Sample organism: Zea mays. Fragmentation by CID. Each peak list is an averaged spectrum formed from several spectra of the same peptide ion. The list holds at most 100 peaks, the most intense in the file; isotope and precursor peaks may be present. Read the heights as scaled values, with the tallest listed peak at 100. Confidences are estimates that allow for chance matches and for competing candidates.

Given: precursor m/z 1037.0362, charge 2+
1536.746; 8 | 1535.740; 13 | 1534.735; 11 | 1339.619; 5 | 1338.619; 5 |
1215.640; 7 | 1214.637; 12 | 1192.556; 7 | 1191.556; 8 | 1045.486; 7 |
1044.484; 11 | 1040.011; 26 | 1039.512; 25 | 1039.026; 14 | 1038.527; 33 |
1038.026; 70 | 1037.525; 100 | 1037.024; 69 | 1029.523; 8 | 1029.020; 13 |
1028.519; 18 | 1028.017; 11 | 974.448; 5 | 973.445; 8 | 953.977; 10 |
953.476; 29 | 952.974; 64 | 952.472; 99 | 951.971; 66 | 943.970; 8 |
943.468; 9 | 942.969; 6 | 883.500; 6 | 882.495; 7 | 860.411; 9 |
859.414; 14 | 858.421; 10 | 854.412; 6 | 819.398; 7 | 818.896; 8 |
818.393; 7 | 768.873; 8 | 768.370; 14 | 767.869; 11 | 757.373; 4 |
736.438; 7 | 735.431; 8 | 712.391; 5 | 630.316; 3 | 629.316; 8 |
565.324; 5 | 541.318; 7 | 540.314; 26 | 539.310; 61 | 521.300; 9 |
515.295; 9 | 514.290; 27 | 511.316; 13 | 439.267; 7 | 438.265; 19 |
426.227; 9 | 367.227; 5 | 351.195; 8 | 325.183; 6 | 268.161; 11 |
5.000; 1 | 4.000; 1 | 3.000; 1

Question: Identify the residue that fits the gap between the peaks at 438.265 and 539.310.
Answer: The observed gap, 101.045, agrees with the residue mass of threonine (T), 101.048.

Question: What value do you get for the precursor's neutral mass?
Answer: Neutral mass = 2 × (m/z − 1.00728) = 2072.058 Da.

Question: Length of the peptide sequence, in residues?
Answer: 19 residues.

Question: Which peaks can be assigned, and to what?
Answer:
- b3, 268.161
- b4, 367.227
- b5, 438.265
- b5 isotope, 439.267
- a6, 511.316
- y4, 514.290
- y4 isotope, 515.295
- b6-H2O, 521.300
- b6, 539.310
- b6 isotope, 540.314
- b6 2nd isotope, 541.318
- int. PVATPV, 565.324
- y5, 629.316
- y5 isotope, 630.316
- b8, 735.431
- b8 isotope, 736.438
- y6, 757.373
- y13++, 767.869
- y13++ isotope, 768.370
- y13++ 2nd isotope, 768.873
- y14++, 818.393
- y14++ isotope, 818.896
- y14++ 2nd isotope, 819.398
- y7, 858.421
- b9, 882.495
- b9 isotope, 883.500
- y17-H2O++, 942.969
- y17-H2O++ isotope, 943.468
- y17-H2O++ 2nd isotope, 943.970
- y17++, 951.971
- y17++ isotope, 952.472
- y17++ 2nd isotope, 952.974
- y17++ 3rd isotope, 953.476
- y8, 973.445
- y8 isotope, 974.448
- precursor-H2O++, 1028.017
- precursor-NH3++, 1028.519
- precursor-NH3++ isotope, 1029.020
- precursor-NH3++ 2nd isotope, 1029.523
- precursor++, 1037.024
- precursor++ isotope, 1037.525
- precursor++ 2nd isotope, 1038.026
- precursor++ 3rd isotope, 1038.527
- y9, 1044.484
- y9 isotope, 1045.486
- y10, 1191.556
- y10 isotope, 1192.556
- y11, 1338.619
- y11 isotope, 1339.619
- y13, 1534.735
- y13 isotope, 1535.740
- y13 2nd isotope, 1536.746

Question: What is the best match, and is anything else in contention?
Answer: GIPVATPVFFADTQDPELR [near certain, 99%]

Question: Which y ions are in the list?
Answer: y4, y5, y6, y7, y8, y9, y10, y11, y13, y14 and y17.

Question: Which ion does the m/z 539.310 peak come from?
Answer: Ion: b6. m/z: 539.310. Corresponds to the first 6 residues (GIPVAT), charge 1+.

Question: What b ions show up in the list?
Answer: b3, b4, b5, b6, b8 and b9.